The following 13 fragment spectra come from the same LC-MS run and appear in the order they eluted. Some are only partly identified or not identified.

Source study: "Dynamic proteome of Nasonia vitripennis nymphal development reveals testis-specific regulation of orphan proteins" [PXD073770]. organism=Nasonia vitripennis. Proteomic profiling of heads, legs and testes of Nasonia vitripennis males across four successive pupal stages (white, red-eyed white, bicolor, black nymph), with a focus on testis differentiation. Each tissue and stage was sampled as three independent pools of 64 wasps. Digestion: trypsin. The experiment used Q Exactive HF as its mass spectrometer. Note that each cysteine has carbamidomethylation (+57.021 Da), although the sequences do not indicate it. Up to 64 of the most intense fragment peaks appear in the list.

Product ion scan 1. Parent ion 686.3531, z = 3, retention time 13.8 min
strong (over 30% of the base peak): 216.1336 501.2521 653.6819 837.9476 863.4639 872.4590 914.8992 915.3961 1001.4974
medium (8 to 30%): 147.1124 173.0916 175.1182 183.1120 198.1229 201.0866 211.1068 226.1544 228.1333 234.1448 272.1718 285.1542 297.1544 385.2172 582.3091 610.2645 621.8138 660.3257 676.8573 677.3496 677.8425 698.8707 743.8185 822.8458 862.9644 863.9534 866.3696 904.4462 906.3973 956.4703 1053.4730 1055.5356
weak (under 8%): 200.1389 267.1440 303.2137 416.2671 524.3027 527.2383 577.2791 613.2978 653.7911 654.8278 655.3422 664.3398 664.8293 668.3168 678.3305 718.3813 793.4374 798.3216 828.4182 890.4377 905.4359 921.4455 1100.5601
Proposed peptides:
1. SKQTSQPAQVPGESAQEKR selected as M+1, 0.99
Calculated mass: 2055.0345 Da | Measured neutral mass: 2056.037 Da (M+1 peak)
Peak assignments: [(1001.4974, "y9"), (501.2521, "y9²⁺"), (216.1336, "b2"), (956.4703, "b9"), (297.1544, "int QPA"), (175.1182, "y1"), (198.1229, "b2-H2O"), (660.3257, "b6"), (1055.5356, "b10"), (904.4462, "y8"), (828.4182, "b8"), (1100.5601, "y10"), (718.3813, "y6"), (303.2137, "y2")]

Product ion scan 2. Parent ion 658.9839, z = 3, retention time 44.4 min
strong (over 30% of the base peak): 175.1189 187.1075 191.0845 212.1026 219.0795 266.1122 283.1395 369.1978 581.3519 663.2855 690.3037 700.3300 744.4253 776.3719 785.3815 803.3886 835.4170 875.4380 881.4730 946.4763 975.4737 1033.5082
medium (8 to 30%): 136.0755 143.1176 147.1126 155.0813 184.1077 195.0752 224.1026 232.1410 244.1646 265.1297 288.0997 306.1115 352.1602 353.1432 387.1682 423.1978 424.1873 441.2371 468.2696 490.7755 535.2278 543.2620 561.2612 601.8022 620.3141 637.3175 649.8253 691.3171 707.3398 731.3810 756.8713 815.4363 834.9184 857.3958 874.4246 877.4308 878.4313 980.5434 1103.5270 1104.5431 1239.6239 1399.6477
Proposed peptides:
1. M[+15.9949]ASVGICGSDVHYLVHGR selected as M+1, 0.99
Calculated mass: 1972.9248 Da | Measured neutral mass: 1973.930 Da (M+1 peak)
Peak assignments: [(219.0795, "b2"), (776.3719, "y14-H2O²⁺"), (785.3815, "y14²⁺"), (191.0845, "a2"), (700.3300, "y12²⁺"), (881.4730, "y7"), (175.1189, "y1"), (369.1978, "y3"), (581.3519, "y5"), (187.1075, "int SV"), (835.4170, "y15²⁺ 13C"), (288.0997, "b3-H2O"), (468.2696, "y4"), (136.0755, "imm(Y)"), (878.4313, "y16²⁺"), (1239.6239, "y11"), (620.3141, "y11²⁺"), (155.0813, "b2-CH4SO"), (834.9184, "y15²⁺"), (232.1410, "y2"), (306.1115, "b3"), (1399.6477, "y12"), (387.1682, "b4-H2O"), (756.8713, "y13²⁺"), (691.3171, "y12-H2O²⁺"), (441.2371, "y7²⁺"), (980.5434, "y8"), (352.1602, "int DVH"), (490.7755, "y8²⁺"), (637.3175, "precursor-CH4SO³⁺")]

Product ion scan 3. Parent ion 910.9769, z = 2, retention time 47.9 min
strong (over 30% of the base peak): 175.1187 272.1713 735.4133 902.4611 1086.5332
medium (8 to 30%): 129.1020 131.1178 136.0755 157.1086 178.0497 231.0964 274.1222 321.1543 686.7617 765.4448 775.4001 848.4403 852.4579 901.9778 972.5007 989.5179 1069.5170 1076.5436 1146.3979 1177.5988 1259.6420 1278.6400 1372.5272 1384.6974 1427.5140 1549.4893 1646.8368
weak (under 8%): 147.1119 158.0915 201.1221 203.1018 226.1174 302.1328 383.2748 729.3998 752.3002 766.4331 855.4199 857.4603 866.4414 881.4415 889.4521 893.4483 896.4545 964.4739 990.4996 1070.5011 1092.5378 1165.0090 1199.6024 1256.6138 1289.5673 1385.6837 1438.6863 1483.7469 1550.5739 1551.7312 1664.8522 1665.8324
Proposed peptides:
1. RIISMQQGGDLGQVYR, 0.99
Calculated mass: 1819.9363 Da | Precursor error: +1.6 ppm | Measured neutral mass: 1819.939 Da
Peak assignments: [(902.4611, "precursor-NH3²⁺"), (735.4133, "y6"), (1086.5332, "b10"), (175.1187, "y1"), (901.9778, "precursor-H2O²⁺"), (136.0755, "imm(Y)"), (321.1543, "y2-NH3"), (157.1086, "y1-H2O"), (1384.6974, "b13"), (1646.8368, "b15"), (1069.5170, "b10-NH3"), (1664.8522, "y15"), (1483.7469, "b14"), (1438.6863, "y13"), (889.4521, "y8-H2O"), (1199.6024, "b11"), (383.2748, "b3"), (158.0915, "y1-NH3"), (857.4603, "b7"), (964.4739, "y9"), (1092.5378, "y10"), (729.3998, "b6"), (201.1221, "int IS"), (1551.7312, "y14")]

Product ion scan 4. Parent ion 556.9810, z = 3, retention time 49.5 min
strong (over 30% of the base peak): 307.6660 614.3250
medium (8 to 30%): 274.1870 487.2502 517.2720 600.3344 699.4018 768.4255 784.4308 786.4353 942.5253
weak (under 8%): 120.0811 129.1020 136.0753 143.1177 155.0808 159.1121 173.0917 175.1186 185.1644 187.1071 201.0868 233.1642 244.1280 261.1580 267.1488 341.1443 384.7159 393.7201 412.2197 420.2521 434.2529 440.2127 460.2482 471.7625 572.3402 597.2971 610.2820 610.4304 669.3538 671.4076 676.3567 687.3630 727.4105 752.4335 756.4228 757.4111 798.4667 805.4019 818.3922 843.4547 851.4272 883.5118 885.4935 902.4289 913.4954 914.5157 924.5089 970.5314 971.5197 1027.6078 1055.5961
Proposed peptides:
1. ATK[+14.0157]GDIVSVGLPGGEVR, 0.50
2. ATKGD[+14.0157]IVSVGLPGGEVR, 0.40
The fragments leave the site open.
Measured neutral mass: 1667.921 Da
Peak assignments, taking the likeliest candidate: [(614.3250, "y6"), (307.6660, "y6²⁺"), (942.5253, "b10"), (784.4308, "y8"), (517.2720, "y5"), (768.4255, "b8-H2O"), (786.4353, "b8"), (600.3344, "b6"), (699.4018, "b7"), (274.1870, "y2"), (487.2502, "b5"), (727.4105, "y7"), (244.1280, "b5²⁺"), (175.1186, "y1"), (341.1443, "int PGGE"), (970.5314, "y10"), (159.1121, "int VS-CO"), (187.1071, "int VS"), (924.5089, "b10-H2O"), (384.7159, "b8-H2O²⁺"), (460.2482, "y4"), (597.2971, "y6-NH3"), (155.0808, "b2-H2O"), (572.3402, "a6"), (669.3538, "y14-NH3²⁺"), (471.7625, "b10²⁺"), (434.2529, "b9-H2O²⁺"), (440.2127, "int PGGEV"), (173.0917, "b2"), (671.4076, "a7"), (393.7201, "b8²⁺")]

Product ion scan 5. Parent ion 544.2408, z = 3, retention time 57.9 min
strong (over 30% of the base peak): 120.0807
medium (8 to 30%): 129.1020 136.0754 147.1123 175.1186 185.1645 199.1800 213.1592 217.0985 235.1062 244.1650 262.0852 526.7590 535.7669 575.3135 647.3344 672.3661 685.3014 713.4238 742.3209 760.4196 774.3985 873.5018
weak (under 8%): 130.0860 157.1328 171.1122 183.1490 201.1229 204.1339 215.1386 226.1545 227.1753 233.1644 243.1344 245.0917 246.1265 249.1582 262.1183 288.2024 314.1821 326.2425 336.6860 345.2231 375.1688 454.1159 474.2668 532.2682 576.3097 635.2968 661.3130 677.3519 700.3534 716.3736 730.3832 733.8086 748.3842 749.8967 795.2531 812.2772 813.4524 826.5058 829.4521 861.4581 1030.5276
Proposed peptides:
1. FNSDDPNFPTEGLR with a sodium ion in place of a proton (+21.982 Da) (unlocalised), 0.90
Measured neutral mass: 1629.701 Da
Peak assignments: [(120.0807, "imm(F)"), (685.3014, "y12²⁺"), (175.1186, "y1"), (672.3661, "y6"), (742.3209, "y13²⁺"), (575.3135, "y5"), (812.2772, "b7"), (262.1183, "b2"), (345.2231, "y3"), (288.2024, "y2"), (336.6860, "y6²⁺"), (733.8086, "y13-NH3²⁺"), (245.0917, "b2-NH3"), (1030.5276, "y9"), (474.2668, "y4"), (454.1159, "int NSDD[+21.9819]"), (795.2531, "b7-NH3")]

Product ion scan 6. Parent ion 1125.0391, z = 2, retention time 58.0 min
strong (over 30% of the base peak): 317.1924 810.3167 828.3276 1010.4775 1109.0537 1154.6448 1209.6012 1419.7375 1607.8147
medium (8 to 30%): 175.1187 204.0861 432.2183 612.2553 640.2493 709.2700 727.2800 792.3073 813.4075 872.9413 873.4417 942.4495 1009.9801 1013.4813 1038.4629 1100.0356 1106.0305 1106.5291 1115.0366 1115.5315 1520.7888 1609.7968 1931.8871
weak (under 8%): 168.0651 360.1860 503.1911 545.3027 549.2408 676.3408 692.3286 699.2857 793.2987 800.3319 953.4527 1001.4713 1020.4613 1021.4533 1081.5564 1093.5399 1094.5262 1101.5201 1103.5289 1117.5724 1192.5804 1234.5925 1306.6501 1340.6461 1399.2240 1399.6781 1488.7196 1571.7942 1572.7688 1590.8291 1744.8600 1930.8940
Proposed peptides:
1. LDNCHSTPIPVAEHMLDAAR selected as M+2, 0.99
Calculated mass: 2246.0572 Da | Measured neutral mass: 2248.064 Da (M+2 peak)
Peak assignments: [(1419.7375, "y13"), (1209.6012, "y11"), (317.1924, "y3"), (828.3276, "b7"), (1607.8147, "y15"), (1010.4775, "y18²⁺ 13C"), (810.3167, "b7-H2O"), (1038.4629, "b9"), (727.2800, "b6"), (1115.5315, "precursor-NH3²⁺"), (1520.7888, "y14"), (640.2493, "b5"), (612.2553, "a5"), (1013.4813, "y9"), (175.1187, "y1"), (813.4075, "y7"), (1009.9801, "y18²⁺"), (1115.0366, "precursor-H2O²⁺"), (873.4417, "y16²⁺ 13C"), (709.2700, "b6-H2O"), (432.2183, "y4"), (942.4495, "y8"), (872.9413, "y16²⁺"), (676.3408, "y6"), (545.3027, "y5"), (1234.5925, "b11"), (1744.8600, "y16"), (800.3319, "a7"), (699.2857, "a6"), (1020.4613, "b9-H2O"), (1192.5804, "y11-NH3"), (503.1911, "b4")]

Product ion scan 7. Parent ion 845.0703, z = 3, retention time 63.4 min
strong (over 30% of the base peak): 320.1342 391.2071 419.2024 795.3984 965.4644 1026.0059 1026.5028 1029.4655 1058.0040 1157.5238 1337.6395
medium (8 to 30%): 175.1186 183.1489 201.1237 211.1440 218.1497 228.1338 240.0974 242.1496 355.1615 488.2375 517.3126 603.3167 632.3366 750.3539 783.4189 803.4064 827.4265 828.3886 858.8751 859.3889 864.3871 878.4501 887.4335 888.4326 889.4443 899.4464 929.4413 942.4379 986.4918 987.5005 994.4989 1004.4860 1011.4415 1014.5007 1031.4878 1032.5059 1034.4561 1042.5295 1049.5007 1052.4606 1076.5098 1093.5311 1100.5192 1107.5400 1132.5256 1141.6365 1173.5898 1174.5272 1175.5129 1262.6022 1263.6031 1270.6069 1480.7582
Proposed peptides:
1. SSQDSSANKFPLLQSM[+15.9949]YDTIQR selected as M+1, 0.99
Calculated mass: 2531.1962 Da | Measured neutral mass: 2532.189 Da (M+1 peak)
Peak assignments: [(1029.4655, "y8"), (795.3984, "y6"), (965.4644, "y8-CH4SO"), (1157.5238, "y9"), (1052.4606, "b10"), (175.1186, "y1"), (1093.5311, "y9-CH4SO"), (632.3366, "y5"), (1480.7582, "y12"), (517.3126, "y4"), (1270.6069, "y10"), (1263.6031, "b12 13C"), (1011.4415, "y8-H2O"), (878.4501, "y14²⁺"), (942.4379, "y7"), (1034.4561, "b10-H2O"), (1014.5007, "y17²⁺"), (1262.6022, "b12")]

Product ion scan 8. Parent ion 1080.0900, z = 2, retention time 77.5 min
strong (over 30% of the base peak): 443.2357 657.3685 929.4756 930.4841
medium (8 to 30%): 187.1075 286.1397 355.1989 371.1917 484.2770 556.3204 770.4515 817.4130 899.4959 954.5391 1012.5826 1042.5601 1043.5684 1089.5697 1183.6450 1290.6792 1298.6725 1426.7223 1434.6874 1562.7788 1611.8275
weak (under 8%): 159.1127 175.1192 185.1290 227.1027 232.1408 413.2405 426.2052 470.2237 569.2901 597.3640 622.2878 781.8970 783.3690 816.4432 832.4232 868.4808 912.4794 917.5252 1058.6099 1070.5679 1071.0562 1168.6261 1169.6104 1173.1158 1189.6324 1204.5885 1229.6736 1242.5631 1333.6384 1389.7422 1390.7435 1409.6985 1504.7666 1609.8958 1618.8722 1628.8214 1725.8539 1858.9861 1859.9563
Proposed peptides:
1. SVIPEKDVTFLPPITQMDK selected as M+1, 0.90
Calculated mass: 2157.1391 Da | Measured neutral mass: 2158.165 Da (M+1 peak)
Peak assignments: [(930.4841, "y8 13C"), (929.4756, "y8"), (1290.6792, "y11"), (355.1989, "int PEK"), (1043.5684, "y9 13C"), (187.1075, "b2"), (1042.5601, "y9"), (1229.6736, "b11"), (1858.9861, "y16"), (1070.5679, "precursor-H2O²⁺"), (1189.6324, "y10"), (1504.7666, "y13"), (622.2878, "y5"), (1071.0562, "precursor-NH3²⁺"), (832.4232, "y7"), (569.2901, "int PEKDV"), (470.2237, "int PEKD"), (1390.7435, "y12 13C"), (1389.7422, "y12"), (159.1127, "a2"), (868.4808, "b8")]

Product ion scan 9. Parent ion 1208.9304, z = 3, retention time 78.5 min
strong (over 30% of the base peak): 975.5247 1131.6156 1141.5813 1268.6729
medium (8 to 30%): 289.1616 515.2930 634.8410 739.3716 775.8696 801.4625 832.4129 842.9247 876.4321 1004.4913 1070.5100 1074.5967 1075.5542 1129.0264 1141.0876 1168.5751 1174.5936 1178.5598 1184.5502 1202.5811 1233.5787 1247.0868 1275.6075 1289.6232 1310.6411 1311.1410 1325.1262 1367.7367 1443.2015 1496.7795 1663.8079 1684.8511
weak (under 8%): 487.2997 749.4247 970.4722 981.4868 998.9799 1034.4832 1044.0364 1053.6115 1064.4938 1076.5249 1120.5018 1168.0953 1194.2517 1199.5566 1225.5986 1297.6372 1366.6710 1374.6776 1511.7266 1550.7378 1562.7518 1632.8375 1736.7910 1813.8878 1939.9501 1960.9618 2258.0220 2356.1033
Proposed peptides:
1. TISAQTHHQAVDFNIFEGMEVHGVPEYVVVGGR selected as M+1, 0.99
Calculated mass: 3622.7627 Da | Measured neutral mass: 3623.769 Da (M+1 peak)
Peak assignments: [(975.5247, "y9"), (1131.6156, "y11"), (1268.6729, "y12"), (1325.1262, "b24²⁺"), (1275.6075, "b23²⁺"), (634.8410, "y12²⁺"), (1289.6232, "b12"), (775.8696, "b14²⁺"), (1129.0264, "b20²⁺"), (1367.7367, "y13"), (1311.1410, "y24²⁺ 13C"), (876.4321, "b8"), (1247.0868, "b22²⁺"), (1174.5936, "b11"), (1443.2015, "y26²⁺"), (1178.5598, "b21²⁺"), (1074.5967, "y10"), (832.4129, "b15²⁺"), (1004.4913, "b9"), (1202.5811, "precursor-H2O³⁺"), (739.3716, "b7"), (1684.8511, "y16"), (842.9247, "y16²⁺"), (289.1616, "y3"), (1496.7795, "y14"), (1663.8079, "b15"), (1310.6411, "y24²⁺"), (2356.1033, "b21"), (1939.9501, "b17"), (1374.6776, "y25²⁺"), (970.4722, "b17²⁺"), (998.9799, "b18²⁺"), (1064.4938, "b19²⁺"), (1225.5986, "y22²⁺"), (1168.0953, "y21²⁺"), (749.4247, "y7"), (1960.9618, "y18"), (1550.7378, "b14"), (1120.5018, "b20-NH3²⁺"), (487.2997, "y5"), (1813.8878, "y17"), (1511.7266, "y27²⁺")]

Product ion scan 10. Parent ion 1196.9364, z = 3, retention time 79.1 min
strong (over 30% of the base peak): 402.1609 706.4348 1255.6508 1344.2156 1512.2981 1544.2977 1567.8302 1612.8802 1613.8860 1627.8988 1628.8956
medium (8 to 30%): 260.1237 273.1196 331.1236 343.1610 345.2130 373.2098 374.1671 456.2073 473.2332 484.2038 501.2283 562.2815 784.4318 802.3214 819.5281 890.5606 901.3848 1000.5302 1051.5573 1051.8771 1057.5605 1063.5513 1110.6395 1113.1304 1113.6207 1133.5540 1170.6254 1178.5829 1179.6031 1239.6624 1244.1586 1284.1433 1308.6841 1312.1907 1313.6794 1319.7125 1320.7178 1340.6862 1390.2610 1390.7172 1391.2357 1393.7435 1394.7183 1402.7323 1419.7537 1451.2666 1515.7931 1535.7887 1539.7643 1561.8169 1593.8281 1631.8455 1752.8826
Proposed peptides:
1. ASNEVGEDVAEFDLLVM[+15.9949]GKPSKPTGPLEVSDVNK selected as M+1, 0.90
Calculated mass: 3586.7713 Da | Measured neutral mass: 3587.787 Da (M+1 peak)
Peak assignments: [(1544.2977, "y29²⁺"), (402.1609, "b4"), (1344.2156, "y25²⁺"), (1567.8302, "y15"), (1255.6508, "y12"), (501.2283, "b5"), (1451.2666, "y27²⁺"), (1393.7435, "y26²⁺"), (1593.8281, "y30²⁺"), (343.1610, "int NEV"), (1244.1586, "y23²⁺"), (1308.6841, "y24²⁺"), (1390.7172, "b27-H2O²⁺"), (1535.7887, "y29-NH3²⁺"), (374.1671, "a4"), (1515.7931, "y28²⁺"), (1000.5302, "y9"), (473.2332, "a5"), (1170.6254, "y22²⁺"), (331.1236, "int SNE"), (1057.5605, "y10"), (273.1196, "b3"), (562.2815, "y5"), (484.2038, "b5-NH3"), (1113.1304, "y21²⁺"), (784.4318, "y15²⁺"), (1561.8169, "y30-CH4SO²⁺"), (802.3214, "b8"), (901.3848, "b9")]

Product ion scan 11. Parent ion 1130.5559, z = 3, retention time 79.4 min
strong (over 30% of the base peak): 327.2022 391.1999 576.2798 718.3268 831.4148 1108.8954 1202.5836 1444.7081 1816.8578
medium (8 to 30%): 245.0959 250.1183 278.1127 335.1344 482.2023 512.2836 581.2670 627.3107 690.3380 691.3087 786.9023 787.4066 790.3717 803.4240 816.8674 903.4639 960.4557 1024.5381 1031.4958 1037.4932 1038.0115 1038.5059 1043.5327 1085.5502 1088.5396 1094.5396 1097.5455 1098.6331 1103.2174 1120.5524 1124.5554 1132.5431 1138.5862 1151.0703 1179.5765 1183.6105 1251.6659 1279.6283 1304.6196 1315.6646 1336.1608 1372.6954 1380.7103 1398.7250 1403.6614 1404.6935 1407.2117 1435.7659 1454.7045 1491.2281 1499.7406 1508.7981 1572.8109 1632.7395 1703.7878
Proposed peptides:
1. NYGFVHLEATGDVNDAIKELNGQIVDGQPM[+15.9949]K selected as M+1, 0.98
Calculated mass: 3387.6405 Da | Measured neutral mass: 3388.646 Da (M+1 peak)
Peak assignments: [(391.1999, "y3"), (576.2798, "y5"), (1816.8578, "b17"), (1202.5836, "y11"), (831.4148, "b7"), (1444.7081, "y13"), (327.2022, "y3-CH4SO"), (718.3268, "b6"), (1404.6935, "y26²⁺"), (1088.5396, "y10"), (1703.7878, "b16"), (960.4557, "b8"), (691.3087, "y6"), (790.3717, "y7"), (1031.4958, "b9"), (1124.5554, "precursor-NH3³⁺"), (482.2023, "b4"), (1037.4932, "b19²⁺"), (512.2836, "y5-CH4SO"), (335.1344, "b3"), (278.1127, "b2"), (1315.6646, "y12"), (1407.2117, "b26²⁺"), (1403.6614, "b13"), (1499.7406, "b28²⁺"), (1572.8109, "y14"), (1632.7395, "b15"), (1132.5431, "b10"), (1138.5862, "y11-CH4SO"), (1279.6283, "y24²⁺"), (1251.6659, "y12-CH4SO"), (1372.6954, "y26-CH4SO²⁺"), (1024.5381, "y10-CH4SO"), (787.4066, "y14²⁺ 13C"), (250.1183, "a2"), (1380.7103, "y13-CH4SO"), (786.9023, "y14²⁺"), (1120.5524, "y21-NH3²⁺"), (245.0959, "int PM[+15.9949]"), (1336.1608, "y25²⁺"), (816.8674, "b15²⁺"), (1179.5765, "b22²⁺"), (581.2670, "b5"), (1151.0703, "b21²⁺"), (903.4639, "y8"), (627.3107, "y6-CH4SO"), (690.3380, "a6"), (803.4240, "a7"), (1491.2281, "b28-NH3²⁺"), (1508.7981, "y14-CH4SO")]

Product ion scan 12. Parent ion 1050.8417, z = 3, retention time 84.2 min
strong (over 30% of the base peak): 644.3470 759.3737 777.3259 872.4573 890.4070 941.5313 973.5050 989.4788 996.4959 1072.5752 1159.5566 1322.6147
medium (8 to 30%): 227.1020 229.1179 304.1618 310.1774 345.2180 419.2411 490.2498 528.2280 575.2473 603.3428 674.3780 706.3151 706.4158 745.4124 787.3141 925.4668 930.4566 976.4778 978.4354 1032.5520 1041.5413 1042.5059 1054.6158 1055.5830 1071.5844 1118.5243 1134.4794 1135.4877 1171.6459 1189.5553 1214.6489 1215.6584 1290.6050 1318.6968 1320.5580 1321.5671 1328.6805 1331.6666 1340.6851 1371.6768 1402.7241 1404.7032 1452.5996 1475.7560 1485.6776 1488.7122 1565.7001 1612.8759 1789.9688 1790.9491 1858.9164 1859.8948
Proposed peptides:
1. M[+15.9949]GAEAVMALVEATPETEACVVTLDGNQAVR selected as M+2, 0.90
2. MGAEAVM[+15.9949]ALVEATPETEACVVTLDGNQAVR selected as M+2, 0.10
The fragments leave the site open.
Calculated mass: 3147.4886 Da | Measured neutral mass: 3149.503 Da (M+2 peak)
Peak assignments, taking the likeliest candidate: [(973.5050, "y9"), (1072.5752, "y10"), (759.3737, "y7"), (644.3470, "y6"), (890.4070, "b9"), (989.4788, "b10"), (872.4573, "y8"), (777.3259, "b8"), (1331.6666, "y12"), (1171.6459, "y11"), (1402.7241, "y13"), (1290.6050, "b13"), (1858.9164, "y17"), (1189.5553, "b12"), (1118.5243, "b11"), (575.2473, "b6"), (528.2280, "int PETEA"), (229.1179, "int VE"), (227.1020, "int PE")]

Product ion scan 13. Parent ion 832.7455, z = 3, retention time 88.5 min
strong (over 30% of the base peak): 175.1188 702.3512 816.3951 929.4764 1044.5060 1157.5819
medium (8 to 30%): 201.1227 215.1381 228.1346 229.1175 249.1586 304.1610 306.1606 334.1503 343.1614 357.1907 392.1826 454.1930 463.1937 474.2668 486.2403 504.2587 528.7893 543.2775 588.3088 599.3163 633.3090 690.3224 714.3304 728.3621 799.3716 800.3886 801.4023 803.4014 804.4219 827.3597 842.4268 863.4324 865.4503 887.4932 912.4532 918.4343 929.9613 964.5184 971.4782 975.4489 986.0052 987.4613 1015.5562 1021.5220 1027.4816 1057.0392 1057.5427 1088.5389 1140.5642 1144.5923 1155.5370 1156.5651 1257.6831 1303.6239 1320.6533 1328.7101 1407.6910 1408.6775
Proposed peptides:
1. AVWFEGLGDLSYLDLNNNGIER selected as M+1, 0.99
Calculated mass: 2494.2129 Da | Measured neutral mass: 2495.215 Da (M+1 peak)
Peak assignments: [(1044.5060, "y9"), (816.3951, "y7"), (929.4764, "y8"), (1157.5819, "y10"), (702.3512, "y6"), (175.1188, "y1"), (474.2668, "y4"), (1027.4816, "y9-NH3"), (588.3088, "y5"), (357.1907, "b3"), (1320.6533, "y11"), (799.3716, "y7-NH3"), (1407.6910, "y12"), (201.1227, "int LS"), (304.1610, "y2"), (1140.5642, "y10-NH3"), (803.4014, "b7"), (912.4532, "y8-NH3"), (229.1175, "int DL"), (504.2587, "b4"), (975.4489, "b9"), (1088.5389, "b10"), (690.3224, "b6"), (392.1826, "int YLD"), (228.1346, "int LN"), (463.1937, "int WFE"), (1303.6239, "y11-NH3"), (343.1614, "int DLN")]